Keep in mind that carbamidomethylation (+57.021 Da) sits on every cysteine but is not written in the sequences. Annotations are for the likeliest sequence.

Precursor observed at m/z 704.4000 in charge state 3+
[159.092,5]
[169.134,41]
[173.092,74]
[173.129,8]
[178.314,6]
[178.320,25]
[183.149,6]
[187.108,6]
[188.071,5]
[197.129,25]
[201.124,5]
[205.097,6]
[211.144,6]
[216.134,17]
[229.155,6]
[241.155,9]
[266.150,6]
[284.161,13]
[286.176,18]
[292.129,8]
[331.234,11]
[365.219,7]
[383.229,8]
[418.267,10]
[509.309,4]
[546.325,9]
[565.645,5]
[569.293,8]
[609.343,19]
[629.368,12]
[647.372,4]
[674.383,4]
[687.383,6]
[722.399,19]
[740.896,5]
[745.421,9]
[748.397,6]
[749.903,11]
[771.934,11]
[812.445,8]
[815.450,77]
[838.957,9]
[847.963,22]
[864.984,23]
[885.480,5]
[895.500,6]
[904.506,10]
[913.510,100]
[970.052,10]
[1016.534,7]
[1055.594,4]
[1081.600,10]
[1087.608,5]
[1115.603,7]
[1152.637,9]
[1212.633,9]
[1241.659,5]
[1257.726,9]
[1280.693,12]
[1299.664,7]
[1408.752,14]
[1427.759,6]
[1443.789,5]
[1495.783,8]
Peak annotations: 169.134: int(PV-CO), 173.092: b2, 183.149: int(LP-CO), 187.108: int(VS), 197.129: int(PV), 201.124: y4-NH3++, 211.144: int(LP), 216.134: int(SK), 266.150: int(PVS-H2O), 284.161: int(PVS), 286.176: b3, 331.234: y3, 365.219: b4-H2O, 383.229: b4, 418.267: y4, 546.325: y6, 569.293: int(PVSVAD), 609.343: y19+++, 629.368: y13++, 674.383: y7, 722.399: y15++, 745.421: y8, 771.934: y16++, 815.450: y17++, 838.957: b18-NH3++, 864.984: y18++, 904.506: y19-H2O++, 913.510: y19++, 970.052: y20++, 1257.726: y13, 1443.789: y15
Putative peptide: TALPVSVADGRISVAQGASKAL
P(correct): 99%
Not ruled out: none in contention
Molecular formula: C91H159N27O30; Theoretical neutral mass: 2110.1746 Da; Precursor error: +1.7 ppm; Bonds covered: 12 of 21; Protein: IgGFc-binding protein (FCGBP, Q9Y6R7)

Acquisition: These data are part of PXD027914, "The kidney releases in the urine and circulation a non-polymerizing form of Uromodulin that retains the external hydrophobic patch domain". Derived from Homo sapiens. Conditions of this sample: method: Orbitrap Fusion Lumos, chymotrypsin digest, EThcD. Cleavage enzyme: chymotrypsin. Precursor fragmentation: HCD.